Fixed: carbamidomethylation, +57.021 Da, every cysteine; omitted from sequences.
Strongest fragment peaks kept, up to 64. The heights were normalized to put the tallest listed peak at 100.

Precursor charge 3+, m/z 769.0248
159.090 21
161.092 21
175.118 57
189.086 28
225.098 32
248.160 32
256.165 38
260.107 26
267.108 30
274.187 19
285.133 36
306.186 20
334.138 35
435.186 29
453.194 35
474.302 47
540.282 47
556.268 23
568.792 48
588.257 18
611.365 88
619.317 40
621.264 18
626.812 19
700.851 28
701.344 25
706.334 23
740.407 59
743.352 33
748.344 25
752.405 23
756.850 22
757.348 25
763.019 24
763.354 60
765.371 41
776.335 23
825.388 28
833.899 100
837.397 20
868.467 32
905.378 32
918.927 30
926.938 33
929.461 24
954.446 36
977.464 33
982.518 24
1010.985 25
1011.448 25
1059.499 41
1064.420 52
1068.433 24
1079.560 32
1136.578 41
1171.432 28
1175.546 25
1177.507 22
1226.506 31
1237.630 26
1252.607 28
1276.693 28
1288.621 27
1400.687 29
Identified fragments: 159.090 imm W, 161.092 a2+, 175.118 y1+, 189.086 b2+, 267.108 internal HE, 274.187 y2+, 306.186 y5++, 334.138 b3-H2O+, 435.186 b4-H2O+, 453.194 b4+, 474.302 y4+, 540.282 y9++, 568.792 y10++, 588.257 internal YTWH, 611.365 y5+, 619.317 y11++, 621.264 b5-H2O+, 700.851 y12++, 706.334 y17+++, 740.407 y6+, 748.344 a6+, 756.850 y13-NH3++, 757.348 y13-NH3++ iso1, 763.019 precursor-H2O+++, 763.354 precursor-NH3+++, 765.371 y13++, 776.335 b6+, 825.388 y14-NH3++, 833.899 y14++, 868.467 y7+, 905.378 b7+, 926.938 y15++, 977.464 y16++, 982.518 y8+, 1068.433 b8+, 1079.560 y9+, 1136.578 y10+, 1226.506 b10+, 1237.630 y11+, 1400.687 y12+
Peptide candidates:
1. STYTWHEYTGPNQEHTVVR - high
Modifications: none
Precursor mass error: -1.5 ppm
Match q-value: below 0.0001
Neutral mass: 2304.053 Da

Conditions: Biological source: Nasonia vitripennis. Digest: trypsin. The instrument used was Q Exactive HF.